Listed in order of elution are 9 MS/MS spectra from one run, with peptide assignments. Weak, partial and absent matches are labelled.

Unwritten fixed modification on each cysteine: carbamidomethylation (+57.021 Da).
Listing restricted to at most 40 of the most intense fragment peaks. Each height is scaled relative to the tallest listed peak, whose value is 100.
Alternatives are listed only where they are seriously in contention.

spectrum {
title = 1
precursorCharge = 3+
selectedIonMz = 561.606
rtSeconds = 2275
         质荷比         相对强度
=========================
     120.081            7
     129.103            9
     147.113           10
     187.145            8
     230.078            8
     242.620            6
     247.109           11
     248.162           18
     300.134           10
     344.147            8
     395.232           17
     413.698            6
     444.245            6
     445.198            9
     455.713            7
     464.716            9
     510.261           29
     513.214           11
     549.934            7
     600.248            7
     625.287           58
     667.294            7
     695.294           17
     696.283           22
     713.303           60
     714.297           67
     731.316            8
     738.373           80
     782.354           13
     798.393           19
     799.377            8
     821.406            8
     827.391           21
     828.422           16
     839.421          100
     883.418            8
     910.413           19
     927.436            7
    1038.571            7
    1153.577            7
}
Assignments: y1 = 147.113, y2 = 248.162, y3 = 395.232, y4 = 510.261, y5 = 625.287, y6 = 738.373, y7 = 839.421, y10 = 1153.577, b6 = 731.316, y1-H2O = 129.103, y7-H2O = 821.406, b4-NH3 = 513.214, b5-NH3 = 600.248, b5-H2O++ = 300.134, b6-H2O = 713.303, b7-H2O++ = 413.698, b8-H2O = 927.436, b8-NH3++ = 464.716, int(LDD) = 344.147, int(TLDD) = 445.198, F immonium = 120.081
Possible peptides:
* QYTHSNITLDDFTK - 0.99
Calculated monoisotopic mass: 1681.7948 Da
Share of listed intensity explained: 63%

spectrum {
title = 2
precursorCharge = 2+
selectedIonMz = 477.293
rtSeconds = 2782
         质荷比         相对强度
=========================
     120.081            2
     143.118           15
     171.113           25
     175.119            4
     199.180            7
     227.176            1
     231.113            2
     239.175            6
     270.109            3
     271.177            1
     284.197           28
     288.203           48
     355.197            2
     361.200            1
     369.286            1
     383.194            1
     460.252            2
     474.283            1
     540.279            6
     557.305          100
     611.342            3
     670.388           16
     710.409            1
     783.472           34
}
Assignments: y1 = 175.119, y2 = 288.203, y4 = 460.252, y5 = 557.305, y6 = 670.388, y7 = 783.472, b2 = 171.113, b3 = 284.197, y2-NH3 = 271.177, y5-NH3 = 540.279, a2 = 143.118, int(LI-CO) = 199.180, int(LI) = 227.176, int(PGD) = 270.109, int(IPGD) = 383.194
Possible peptides:
* AVLIPGDIR - 0.99
Calculated monoisotopic mass: 952.5706 Da
Share of listed intensity explained: 93%

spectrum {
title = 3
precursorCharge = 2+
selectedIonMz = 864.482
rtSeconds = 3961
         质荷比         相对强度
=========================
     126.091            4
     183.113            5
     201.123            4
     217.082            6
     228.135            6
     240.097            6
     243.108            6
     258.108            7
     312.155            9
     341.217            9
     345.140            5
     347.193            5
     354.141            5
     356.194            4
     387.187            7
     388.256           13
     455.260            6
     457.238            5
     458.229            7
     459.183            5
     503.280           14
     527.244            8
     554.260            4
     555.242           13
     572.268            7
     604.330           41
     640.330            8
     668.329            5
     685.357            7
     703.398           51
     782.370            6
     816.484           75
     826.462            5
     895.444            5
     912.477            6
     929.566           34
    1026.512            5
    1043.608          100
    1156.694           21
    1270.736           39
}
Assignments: y6 = 703.398, y7 = 816.484, y11 = 1156.694, b4 = 457.238, b5 = 572.268, b9 = 912.477, b2-NH3 = 183.113, b5-H2O = 554.260, b5-NH3 = 555.242, b9-NH3 = 895.444, int(VLAG) = 341.217
Possible peptides:
* KAQEDVLAGLTEVLNK - 0.75
* KAQEDLVAGLTEVLNK - 0.15
These differ by one swap of neighbours.

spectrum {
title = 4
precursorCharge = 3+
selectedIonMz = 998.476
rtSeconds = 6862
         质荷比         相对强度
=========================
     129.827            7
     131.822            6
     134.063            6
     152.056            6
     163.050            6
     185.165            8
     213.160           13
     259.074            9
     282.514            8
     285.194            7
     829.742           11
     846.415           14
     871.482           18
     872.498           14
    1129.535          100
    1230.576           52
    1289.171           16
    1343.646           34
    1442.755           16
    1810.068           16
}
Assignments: y6 = 846.415, y9 = 1129.535, y10 = 1230.576, y11 = 1343.646, y12 = 1442.755, b2 = 213.160, a2 = 185.165
Possible peptides:
* VLEAMGVDYIDESEVLTPADEEYHLR - 0.60
* anything else - 0.40

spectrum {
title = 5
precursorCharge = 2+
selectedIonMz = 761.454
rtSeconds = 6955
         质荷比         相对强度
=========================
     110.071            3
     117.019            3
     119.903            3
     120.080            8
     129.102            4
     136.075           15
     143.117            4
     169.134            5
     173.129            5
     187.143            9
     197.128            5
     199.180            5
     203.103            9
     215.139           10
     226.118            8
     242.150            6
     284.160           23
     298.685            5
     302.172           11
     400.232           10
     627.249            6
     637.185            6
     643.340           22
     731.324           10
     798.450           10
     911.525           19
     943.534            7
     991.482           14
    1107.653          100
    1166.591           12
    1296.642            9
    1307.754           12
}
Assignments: y4 = 400.232, y8 = 798.450, y9 = 911.525, y11 = 1107.653, y13 = 1307.754, b2 = 215.139, b3 = 302.172, b2-H2O = 197.128, b3-H2O = 284.160, a2 = 187.143, int(PGA) = 226.118
Possible peptides:
* TLSIPVIGVIEPGAR - 0.90
Calculated monoisotopic mass: 1520.8926 Da
Share of listed intensity explained: 58%

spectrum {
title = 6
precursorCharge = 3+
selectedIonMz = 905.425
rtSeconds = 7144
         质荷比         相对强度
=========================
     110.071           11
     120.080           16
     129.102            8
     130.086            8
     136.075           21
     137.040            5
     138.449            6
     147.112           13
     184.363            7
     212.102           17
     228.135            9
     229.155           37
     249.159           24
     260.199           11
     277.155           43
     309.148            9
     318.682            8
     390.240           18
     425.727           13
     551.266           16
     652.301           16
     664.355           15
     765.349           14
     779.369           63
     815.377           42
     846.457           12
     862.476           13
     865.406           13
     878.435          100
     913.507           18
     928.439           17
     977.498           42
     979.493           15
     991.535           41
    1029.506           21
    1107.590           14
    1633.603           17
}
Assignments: y1 = 147.112, y5 = 652.301, y6 = 815.377, y7 = 928.439, y8 = 1029.506, b2 = 277.155, b3 = 390.240, y1-H2O = 129.102, y1-NH3 = 130.086, a2 = 249.159, F immonium = 120.080, Y immonium = 136.075
Possible peptides:
* YIIFPNPM[Oxidation]YGSWEATIYNNNYK - 0.90
Calculated monoisotopic mass: 2713.2523 Da
Share of listed intensity explained: 32%

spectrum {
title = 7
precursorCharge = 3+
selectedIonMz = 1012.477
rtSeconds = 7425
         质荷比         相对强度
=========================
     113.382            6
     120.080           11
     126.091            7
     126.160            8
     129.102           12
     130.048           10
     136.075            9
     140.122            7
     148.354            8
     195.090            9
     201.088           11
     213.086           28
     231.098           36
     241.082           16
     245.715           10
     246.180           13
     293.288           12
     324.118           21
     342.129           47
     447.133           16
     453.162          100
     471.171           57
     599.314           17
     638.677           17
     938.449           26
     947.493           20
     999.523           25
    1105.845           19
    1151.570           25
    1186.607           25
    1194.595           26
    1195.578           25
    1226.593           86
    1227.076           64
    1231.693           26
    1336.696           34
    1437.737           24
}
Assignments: y2 = 246.180, y9 = 999.523, y12 = 1336.696, y22++ = 1226.593, b2 = 241.082, b3 = 342.129, b4 = 471.171, y1-H2O = 129.102, y17-NH3++ = 938.449, b3-H2O = 324.118, b4-H2O = 453.162, a2 = 213.086, int(EA) = 201.088, int(ET) = 231.098, int(SDDE) = 447.133
Possible peptides:
* [Gln->pyro-Glu]-QETELSDDELQEAIDHSLGHLAEM[Oxidation]VVK - 0.90
Calculated monoisotopic mass: 3034.4077 Da
Share of listed intensity explained: 58%

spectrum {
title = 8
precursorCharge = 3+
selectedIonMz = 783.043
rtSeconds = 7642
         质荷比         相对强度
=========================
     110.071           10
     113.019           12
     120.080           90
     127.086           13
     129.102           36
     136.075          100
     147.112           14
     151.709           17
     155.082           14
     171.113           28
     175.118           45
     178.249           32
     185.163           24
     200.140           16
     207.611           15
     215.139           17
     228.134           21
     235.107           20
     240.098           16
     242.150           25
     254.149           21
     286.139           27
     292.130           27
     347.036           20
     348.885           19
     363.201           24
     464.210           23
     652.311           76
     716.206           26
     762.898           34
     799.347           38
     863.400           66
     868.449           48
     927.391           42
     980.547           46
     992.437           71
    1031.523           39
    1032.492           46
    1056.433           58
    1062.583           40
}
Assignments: y1 = 175.118, y5 = 652.311, y6 = 799.347, y7 = 927.391, y7++ = 464.210, y8 = 1056.433, b2 = 155.082, b8 = 868.449, b9 = 1031.523, y7-CH4SO = 863.400, y8-CH4SO = 992.437, a2 = 127.086, F immonium = 120.080, Y immonium = 136.075
Possible peptides:
* GPLLMQDIYFLEQM[Oxidation]SQFDR - 0.90
Calculated monoisotopic mass: 2346.1024 Da
Share of listed intensity explained: 53%

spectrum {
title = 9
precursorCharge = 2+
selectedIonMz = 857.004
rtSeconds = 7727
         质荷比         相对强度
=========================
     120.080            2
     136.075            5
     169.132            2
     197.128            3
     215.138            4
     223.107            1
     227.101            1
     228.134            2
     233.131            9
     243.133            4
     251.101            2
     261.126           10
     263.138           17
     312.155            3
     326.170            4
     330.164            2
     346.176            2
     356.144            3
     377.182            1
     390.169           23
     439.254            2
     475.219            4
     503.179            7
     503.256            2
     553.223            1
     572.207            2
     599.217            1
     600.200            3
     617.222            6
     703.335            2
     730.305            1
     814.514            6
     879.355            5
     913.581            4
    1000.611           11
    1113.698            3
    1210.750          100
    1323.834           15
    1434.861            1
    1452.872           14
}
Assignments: y8 = 814.514, y9 = 913.581, y10 = 1000.611, y11 = 1113.698, y12 = 1210.750, y13 = 1323.834, y14 = 1452.872, b2 = 261.126, b3 = 390.169, b4 = 503.256, y14-H2O = 1434.861, b2-CH4SO = 197.128, b3-CH4SO = 326.170, b4-CH4SO = 439.254, a2 = 233.131, int(IE-CO) = 215.138, int(IGG) = 228.134, int(IE) = 243.133
Possible peptides:
* M[Oxidation]IELPLSVSVIIGGIR - 0.90
Calculated monoisotopic mass: 1711.9906 Da
Share of listed intensity explained: 74%

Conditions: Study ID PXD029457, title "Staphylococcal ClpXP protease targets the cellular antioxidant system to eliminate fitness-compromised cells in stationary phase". Origin (species): Staphylococcus aureus. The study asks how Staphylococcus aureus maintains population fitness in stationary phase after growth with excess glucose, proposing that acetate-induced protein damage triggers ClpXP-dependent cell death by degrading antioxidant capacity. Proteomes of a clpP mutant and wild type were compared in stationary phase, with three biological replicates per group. Protein cleavage by trypsin. Run on Orbitrap Fusion Lumos.